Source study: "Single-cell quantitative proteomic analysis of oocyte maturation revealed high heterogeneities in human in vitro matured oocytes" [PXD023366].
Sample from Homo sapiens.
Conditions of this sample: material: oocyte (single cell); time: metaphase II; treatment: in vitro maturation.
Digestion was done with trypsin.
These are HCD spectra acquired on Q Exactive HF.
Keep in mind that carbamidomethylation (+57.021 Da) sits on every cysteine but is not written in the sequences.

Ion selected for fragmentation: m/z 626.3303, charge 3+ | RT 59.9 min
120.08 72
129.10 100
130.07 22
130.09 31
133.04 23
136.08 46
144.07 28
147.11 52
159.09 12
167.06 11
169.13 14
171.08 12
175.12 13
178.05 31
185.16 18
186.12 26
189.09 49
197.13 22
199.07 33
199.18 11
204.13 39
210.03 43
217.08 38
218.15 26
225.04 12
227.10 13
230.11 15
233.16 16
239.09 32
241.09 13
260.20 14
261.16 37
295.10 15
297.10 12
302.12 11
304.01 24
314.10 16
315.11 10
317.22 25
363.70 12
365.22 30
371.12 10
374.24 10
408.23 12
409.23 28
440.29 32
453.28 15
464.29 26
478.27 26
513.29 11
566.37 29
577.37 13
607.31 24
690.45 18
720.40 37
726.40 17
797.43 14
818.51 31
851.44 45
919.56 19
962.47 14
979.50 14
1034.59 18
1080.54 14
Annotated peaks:
147.11,y1+ +K
260.20,y2+ +I
478.27,y4+ +SM
607.31,y5+ +E
720.40,y6+ +L
851.44,y7+ +M
979.50,y8+ +Q
1080.54,y9+ +T
453.28,b5+
566.37,b6+ +I
726.40,b7+ +C
363.70,b7++
797.43,b8+ +A
129.10,y1-H2O+
130.09,y1-NH3+
962.47,y8-NH3+
120.08,b3-H2O++
133.04,immonium C(cam)
Top candidate: AGKPVICATQMLESMIK (firm, 99%)
Calculated mass: 1875.9620 Da
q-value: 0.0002
Taxon: Homo sapiens
Neutral mass: 1875.969 Da
Residues the ladder does not order: A1-V5, S14-M15